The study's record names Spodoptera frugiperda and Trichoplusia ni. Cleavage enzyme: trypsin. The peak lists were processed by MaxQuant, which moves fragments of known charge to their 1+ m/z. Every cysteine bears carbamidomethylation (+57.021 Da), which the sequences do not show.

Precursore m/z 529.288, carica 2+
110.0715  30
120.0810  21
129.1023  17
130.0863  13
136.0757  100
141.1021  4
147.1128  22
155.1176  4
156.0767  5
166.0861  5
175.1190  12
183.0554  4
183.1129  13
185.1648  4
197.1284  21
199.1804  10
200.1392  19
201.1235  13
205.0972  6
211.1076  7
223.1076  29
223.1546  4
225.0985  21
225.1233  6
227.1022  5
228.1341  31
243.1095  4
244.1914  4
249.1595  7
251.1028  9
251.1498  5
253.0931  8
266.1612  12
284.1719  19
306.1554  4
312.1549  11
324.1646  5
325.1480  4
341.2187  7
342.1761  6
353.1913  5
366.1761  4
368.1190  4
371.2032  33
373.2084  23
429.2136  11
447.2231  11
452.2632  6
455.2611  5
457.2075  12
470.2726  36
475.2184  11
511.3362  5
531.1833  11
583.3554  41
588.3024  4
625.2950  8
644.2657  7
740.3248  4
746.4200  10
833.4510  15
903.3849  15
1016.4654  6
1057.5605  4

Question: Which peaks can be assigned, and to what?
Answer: {"immonium H": 110.0715, "y1-H2O+": 129.1023, "y1-NH3+": 130.0863, "immonium Y": 136.0757, "y1+": 147.1128, "internal LS-H2O": 183.1129, "a2+": 197.1284, "internal LS": 201.1235, "internal SY-CO": 223.1076, "internal SH": 225.0985, "b2+": 225.1233, "internal SY": 251.1028, "y2-H2O+": 266.1612, "y2+": 284.1719, "internal VSH-H2O": 306.1554, "b3+": 312.1549, "internal VSH": 324.1646, "y3-H2O+": 353.1913, "y3+": 371.2032, "a4+": 447.2231, "y4-H2O+": 452.2632, "b4-H2O+": 457.2075, "y4+": 470.2726, "b4+": 475.2184, "y5+": 583.3554, "b5+": 588.3024, "y6+": 746.4200, "y7+": 833.4510, "prec+": 1057.5605}

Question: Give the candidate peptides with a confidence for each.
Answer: [Gln->pyro-Glu]-QLSYLVSHK (very high, 99%)

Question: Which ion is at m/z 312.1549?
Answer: The signal at m/z 312.1549 corresponds to b3+, namely the first 3 residues (QLS), charge 1+.

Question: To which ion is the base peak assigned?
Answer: m/z 136.0757 corresponds to immonium Y, i.e. the immonium ion of tyrosine.

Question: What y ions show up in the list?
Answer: y1, y2, y3, y4, y5, y6 and y7.